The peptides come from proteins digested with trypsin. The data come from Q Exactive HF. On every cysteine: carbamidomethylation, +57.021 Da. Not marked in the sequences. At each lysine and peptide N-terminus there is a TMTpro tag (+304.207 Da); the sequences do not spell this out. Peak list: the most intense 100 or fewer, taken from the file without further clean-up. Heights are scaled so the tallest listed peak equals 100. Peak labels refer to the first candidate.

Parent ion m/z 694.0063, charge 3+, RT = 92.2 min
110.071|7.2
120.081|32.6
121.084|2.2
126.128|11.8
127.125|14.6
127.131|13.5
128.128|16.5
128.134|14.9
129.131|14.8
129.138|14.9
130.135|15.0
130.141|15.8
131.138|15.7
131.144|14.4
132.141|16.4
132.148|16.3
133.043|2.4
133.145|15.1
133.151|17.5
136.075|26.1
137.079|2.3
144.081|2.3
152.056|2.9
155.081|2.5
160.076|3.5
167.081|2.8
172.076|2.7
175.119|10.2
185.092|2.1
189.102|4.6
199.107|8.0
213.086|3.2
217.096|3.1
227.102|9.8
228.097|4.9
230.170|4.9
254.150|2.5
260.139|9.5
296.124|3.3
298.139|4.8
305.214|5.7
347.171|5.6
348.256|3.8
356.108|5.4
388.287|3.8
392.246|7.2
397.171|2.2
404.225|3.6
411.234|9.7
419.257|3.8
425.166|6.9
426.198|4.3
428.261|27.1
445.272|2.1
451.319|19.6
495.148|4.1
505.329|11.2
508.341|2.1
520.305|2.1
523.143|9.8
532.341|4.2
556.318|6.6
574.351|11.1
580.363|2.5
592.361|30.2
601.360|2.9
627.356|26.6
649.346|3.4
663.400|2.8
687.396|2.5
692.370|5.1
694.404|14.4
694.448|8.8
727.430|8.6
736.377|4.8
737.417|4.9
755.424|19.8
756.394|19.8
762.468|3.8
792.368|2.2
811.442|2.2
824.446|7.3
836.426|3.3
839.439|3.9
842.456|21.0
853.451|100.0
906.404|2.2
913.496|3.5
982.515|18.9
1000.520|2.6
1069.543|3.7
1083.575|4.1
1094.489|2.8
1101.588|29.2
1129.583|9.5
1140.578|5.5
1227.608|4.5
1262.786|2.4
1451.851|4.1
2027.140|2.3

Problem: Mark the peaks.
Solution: 175.12 [y1]; 428.26 [y4]; 556.32 [y5]; 627.36 [y6]; 756.39 [y7]; 853.45 [y8]; 1000.52 [y9]; 392.25 [b1]; 505.33 [b2]; 592.36 [b3]; 755.42 [b4]; 842.46 [b5]; 913.50 [b6]; 411.23 [y4-NH3]; 836.43 [y8-NH3]; 1069.54 [y10-H3PO4]; 1140.58 [y11-H3PO4]; 1227.61 [y12-H3PO4]; 574.35 [b3-H2O]; 737.42 [b4-H2O]; 824.45 [b5-H2O]; 982.52 [b7-H3PO4]; 1129.58 [b8-H3PO4]; 727.43 [a4]; 155.08 [internal PG]; 199.11 [internal PE-CO]; 227.10 [internal PE]; 254.15 [internal PGV]; 298.14 [internal PEA]; 426.20 [internal PEAQ]; 120.08 [Imm-F]; 136.08 [Imm-Y]; 305.21 [tag ion]; 126.13 [reporter ion]; 127.13 [reporter ion]; 127.13 [reporter ion]; 128.13 [reporter ion]; 128.13 [reporter ion]; 129.13 [reporter ion]; 129.14 [reporter ion]; 130.14 [reporter ion]; 130.14 [reporter ion]; 131.14 [reporter ion]; 131.14 [reporter ion]; 132.14 [reporter ion]; 132.15 [reporter ion]; 133.15 [reporter ion]; 133.15 [reporter ion]; 121.08 [Imm-F M+1]; 137.08 [Imm-Y M+1]

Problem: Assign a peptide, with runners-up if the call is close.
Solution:
1. SLSYSAS(ph)FPEAQPGVR 99%